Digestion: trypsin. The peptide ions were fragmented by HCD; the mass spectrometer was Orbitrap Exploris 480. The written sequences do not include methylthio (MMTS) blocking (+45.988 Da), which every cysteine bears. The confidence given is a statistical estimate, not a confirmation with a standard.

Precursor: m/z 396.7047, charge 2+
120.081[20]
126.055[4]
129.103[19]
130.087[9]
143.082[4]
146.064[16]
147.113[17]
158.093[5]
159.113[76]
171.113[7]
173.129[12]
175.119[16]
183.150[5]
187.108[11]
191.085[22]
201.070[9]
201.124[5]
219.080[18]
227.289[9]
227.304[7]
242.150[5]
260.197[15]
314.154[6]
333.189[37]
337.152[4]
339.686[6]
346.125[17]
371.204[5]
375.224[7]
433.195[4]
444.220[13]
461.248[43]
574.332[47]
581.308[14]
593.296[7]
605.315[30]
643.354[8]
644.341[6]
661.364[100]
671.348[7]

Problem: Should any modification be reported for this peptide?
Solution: No modifications to list.

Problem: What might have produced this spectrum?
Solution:
1) MSLQGTR 99%

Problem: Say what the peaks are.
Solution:
158.093,y(1)-NH3
173.129,int. SL-CO
175.119,y(1)
191.085,a(2)
201.070,b(2)-H2O
201.124,int. SL
219.080,b(2)
242.150,int. LQ
314.154,b(3)-H2O
333.189,y(3)
444.220,y(4)-NH3
461.248,y(4)
574.332,y(5)
643.354,y(6)-H2O
644.341,y(6)-NH3
661.364,y(6)